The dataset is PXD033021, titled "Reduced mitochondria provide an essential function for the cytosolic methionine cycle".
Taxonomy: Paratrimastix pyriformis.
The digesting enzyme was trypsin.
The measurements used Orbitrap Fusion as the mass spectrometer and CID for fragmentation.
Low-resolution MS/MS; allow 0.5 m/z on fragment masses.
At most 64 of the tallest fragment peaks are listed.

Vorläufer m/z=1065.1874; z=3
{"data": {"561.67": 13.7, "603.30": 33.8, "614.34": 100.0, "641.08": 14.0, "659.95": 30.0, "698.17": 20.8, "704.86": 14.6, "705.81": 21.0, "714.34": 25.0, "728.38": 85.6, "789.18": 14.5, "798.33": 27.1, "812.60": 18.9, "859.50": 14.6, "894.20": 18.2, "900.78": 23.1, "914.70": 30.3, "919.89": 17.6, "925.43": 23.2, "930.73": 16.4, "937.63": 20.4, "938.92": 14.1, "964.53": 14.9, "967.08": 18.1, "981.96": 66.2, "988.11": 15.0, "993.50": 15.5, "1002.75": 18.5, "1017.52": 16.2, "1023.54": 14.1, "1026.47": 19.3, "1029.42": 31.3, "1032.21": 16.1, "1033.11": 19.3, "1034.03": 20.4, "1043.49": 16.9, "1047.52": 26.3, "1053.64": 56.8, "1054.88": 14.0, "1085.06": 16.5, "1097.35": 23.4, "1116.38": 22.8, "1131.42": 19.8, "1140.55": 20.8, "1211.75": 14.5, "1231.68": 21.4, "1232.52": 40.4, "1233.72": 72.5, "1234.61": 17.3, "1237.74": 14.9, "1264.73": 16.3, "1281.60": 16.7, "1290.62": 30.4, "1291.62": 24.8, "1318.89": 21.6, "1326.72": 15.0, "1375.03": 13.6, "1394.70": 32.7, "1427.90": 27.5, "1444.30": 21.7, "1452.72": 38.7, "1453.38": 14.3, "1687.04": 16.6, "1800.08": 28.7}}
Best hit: [+229.1629]-AGGLGLNLQSADTC[+57.0215]VIYDSDWNPQVDR (high)
Share of listed intensity explained: 51%
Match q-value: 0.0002
Protein match: SWI/SNF chromatin-remodeling complex subunit snf22 (PAPYR_3958, A0ABQ8UT29)
Residues: 1065-1091
Protein's organism: Paratrimastix pyriformis
Neutral mass: 3192.540 Da
Peak identities: 614.34 y5, 728.38 y6, 1233.72 b21 2+, 981.96 b17 2+, 1053.64 b9, 1452.72 b25 2+, 1394.70 y11, 1029.42 y8, 1290.62 b22 2+, 914.70 y7, 1800.08 b16, 1427.90 b13, 714.34 b13 2+, 925.43 b8 or y15-H2O 2+, 900.78 b16 2+, 1116.38 y9, 1231.68 y10, 1140.55 b10 or b20 2+, 812.60 b7, 1281.60 b22-H2O 2+, 1687.04 b15, 1326.72 b12, 1211.75 b11